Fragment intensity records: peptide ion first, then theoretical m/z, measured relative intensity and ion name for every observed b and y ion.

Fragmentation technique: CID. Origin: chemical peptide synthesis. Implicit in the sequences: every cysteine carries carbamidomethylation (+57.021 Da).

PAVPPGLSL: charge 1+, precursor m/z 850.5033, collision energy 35
365.218 3 b4
486.292 2 y5
583.345 100 y6
632.377 12 b7
682.413 6 y7
719.409 9 b8

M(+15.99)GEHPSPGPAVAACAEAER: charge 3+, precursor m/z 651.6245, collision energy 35
304.162 4 y2
368.158 6 y6^2
375.199 14 y3
376.655 3 b7^2
403.677 3 y7^2
439.195 4 y8^2
471.166 1 b4
488.729 3 y9^2
489.211 11 b10^2
504.241 12 y4
538.745 38 b11^2
572.774 3 y11^2
574.264 62 b12^2
575.278 62 y5
601.285 4 y12^2
609.782 100 b13^2
689.798 76 b14^2
725.316 21 b15^2
735.309 56 y6
789.837 37 b16^2
806.346 23 y7
809.325 1 b8
825.356 15 b17^2
877.383 17 y8
889.877 14 b18^2
976.452 3 y9
977.415 4 b10
1076.483 4 b11
1147.520 2 b12
1218.557 2 b13

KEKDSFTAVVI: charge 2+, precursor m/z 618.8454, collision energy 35
231.170 10 y2
258.145 1 b2
386.240 2 b3
418.711 2 b7^2
454.230 5 b8^2
490.277 16 y9^2
501.267 3 b4
502.324 1 y5
503.764 75 b9^2
553.298 100 b10^2
588.299 3 b5
735.367 4 b6
736.424 2 y7
836.415 4 b7
907.452 8 b8
1006.520 36 b9
1105.589 2 b10
1108.589 2 y10

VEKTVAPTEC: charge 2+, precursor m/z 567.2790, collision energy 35
179.048 4 y1
229.118 3 b2
308.091 2 y2
357.213 3 b3
409.139 3 y3
413.737 1 b8^2
458.261 100 b4
478.258 2 b9^2
506.192 66 y4
517.745 2 y9^2
557.329 32 b5
577.229 23 y5
628.366 54 b6
676.297 2 y6
725.419 2 b7
777.345 7 y7
826.467 4 b8
905.440 19 y8
955.509 12 b9

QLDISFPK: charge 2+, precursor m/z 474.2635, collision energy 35
244.166 100 y2
391.234 57 y3
478.266 29 y4
591.350 29 y5
706.377 57 y6

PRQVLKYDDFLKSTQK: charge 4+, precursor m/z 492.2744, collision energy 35
147.113 6 y1
197.787 1 y5^3
235.482 5 y6^3
241.148 3 b4^2
254.161 7 b2
275.171 4 y2
296.177 10 y5^2
297.690 4 b5^2
322.847 2 y8^3
334.191 2 b8^3
352.719 10 y6^2
361.737 10 b6^2
372.533 9 b9^3
376.219 6 y3
382.220 5 b3
415.543 16 y10^3
421.556 6 b10^3
426.253 87 y7^2
443.269 18 b7^2
458.242 13 y11^3
459.250 26 b11^3
463.251 50 y4
481.288 32 b4
483.766 18 y8^2
495.936 2 y12^3
500.782 21 b8^2
501.949 9 b12^3
528.959 11 y13^3
530.959 19 b13^3
541.280 21 y9^2
558.296 100 b9^2
571.645 12 y14^3
591.346 42 y5
594.372 73 b5
607.328 26 b15^3
622.812 41 y10^2
623.679 62 y15^3
631.830 52 b10^2
686.859 25 y11^2
688.372 75 b11^2
704.430 8 y6
722.467 12 b6
743.401 5 y12^2
752.420 10 b12^2
795.936 3 b13^2
846.459 3 b14^2
851.499 3 y7
885.531 2 b7
966.525 1 y8
1000.557 2 b8

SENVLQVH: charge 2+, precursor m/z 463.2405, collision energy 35
156.077 6 y1
217.082 32 b2
255.145 11 y2
331.125 14 b3
355.203 8 y6^2
383.204 31 y3
419.725 3 y7^2
430.193 53 b4
496.288 100 y4
543.277 20 b5
595.356 19 y5
671.336 6 b6
709.399 75 y6
770.404 6 b7

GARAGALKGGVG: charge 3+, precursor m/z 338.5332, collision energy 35
129.066 3 b2
242.635 11 b6^2
265.668 10 y6^2
285.167 14 b3
289.151 2 y4
299.177 8 b7^2
301.187 2 y7^2
329.698 3 y8^2
356.204 2 b4
363.224 3 b8^2
413.226 4 b5
417.246 10 y5
420.246 6 b10^2
443.267 6 y10^2
469.780 100 b11^2
484.263 6 b6
530.330 7 y6
597.347 9 b7

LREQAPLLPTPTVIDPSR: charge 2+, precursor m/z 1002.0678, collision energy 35
359.204 25 y3
598.331 1 b5
808.468 2 b7
884.484 2 y8
921.552 5 b8
945.526 1 y17^2
1082.584 7 y10
1119.652 2 b10
1195.668 2 y11
1405.805 8 y13
1476.842 2 y14
1529.905 2 b14
1644.932 100 b15
1733.943 2 y16

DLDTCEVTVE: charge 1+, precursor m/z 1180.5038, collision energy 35
605.224 5 b5
734.266 5 b6
833.335 39 b7
934.382 25 b8
1033.451 100 b9

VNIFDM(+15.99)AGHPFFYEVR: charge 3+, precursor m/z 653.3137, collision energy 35
214.119 11 b2
274.187 3 y2
327.203 6 b3
430.719 1 y6^2
474.271 2 b4
479.245 4 y7^2
547.775 5 y8^2
576.285 4 y9^2
589.298 2 b5
611.804 4 y10^2
685.322 10 y11^2
713.362 1 y5
742.835 41 y12^2
816.369 100 y13^2
842.877 3 b14^2
872.911 70 y14^2
929.933 10 y15^2
957.483 3 y7
1001.451 1 b9